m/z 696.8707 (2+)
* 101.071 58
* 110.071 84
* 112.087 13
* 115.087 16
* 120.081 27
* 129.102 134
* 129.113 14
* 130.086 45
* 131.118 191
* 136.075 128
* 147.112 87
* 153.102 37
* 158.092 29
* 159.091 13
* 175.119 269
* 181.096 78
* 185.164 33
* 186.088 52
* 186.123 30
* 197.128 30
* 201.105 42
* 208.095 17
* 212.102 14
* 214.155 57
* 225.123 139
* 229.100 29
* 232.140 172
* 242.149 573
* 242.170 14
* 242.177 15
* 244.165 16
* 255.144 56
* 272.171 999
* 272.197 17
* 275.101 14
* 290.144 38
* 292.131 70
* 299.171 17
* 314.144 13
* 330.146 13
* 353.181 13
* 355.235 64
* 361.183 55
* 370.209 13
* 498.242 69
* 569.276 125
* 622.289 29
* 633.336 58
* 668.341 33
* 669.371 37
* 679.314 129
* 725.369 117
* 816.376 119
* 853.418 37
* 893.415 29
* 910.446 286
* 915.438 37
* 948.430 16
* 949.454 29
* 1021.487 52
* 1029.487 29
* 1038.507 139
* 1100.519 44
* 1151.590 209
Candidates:
1) LQLQGQGVAHADR | 99%
Formula: C58H97N21O19; Bonds covered: 11 of 12
Interpreted peaks: {"101.07": "imm. Q", "110.07": "imm. H", "112.09": "imm. R-NH3", "129.11": "imm. R", "158.09": "y1-NH3", "175.12": "y1", "186.09": "int(QG)", "214.16": "a2", "225.12": "b2-NH3", "242.15": "b2", "290.14": "y2", "299.17": "int(LQG)", "314.14": "int(QGQ)", "355.24": "b3", "361.18": "y3", "370.21": "int(QLQ)", "498.24": "y4", "569.28": "y5", "668.34": "y6", "725.37": "y7", "853.42": "y8", "893.42": "y9-NH3", "910.45": "y9", "1021.49": "y10-NH3", "1038.51": "y10", "1151.59": "y11"}

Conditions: Species sampled: Prorocentrum donghaiense. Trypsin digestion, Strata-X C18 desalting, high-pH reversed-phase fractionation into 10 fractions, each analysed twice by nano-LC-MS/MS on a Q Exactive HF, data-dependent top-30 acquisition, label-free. The sample: material: cells (field phytoplankton); setting: coastal sea, dinoflagellate bloom area; extract: tryptic peptides, high-pH reversed-phase fraction. Proteins were digested with trypsin. Note that the data were acquired on Q Exactive HF with HCD fragmentation.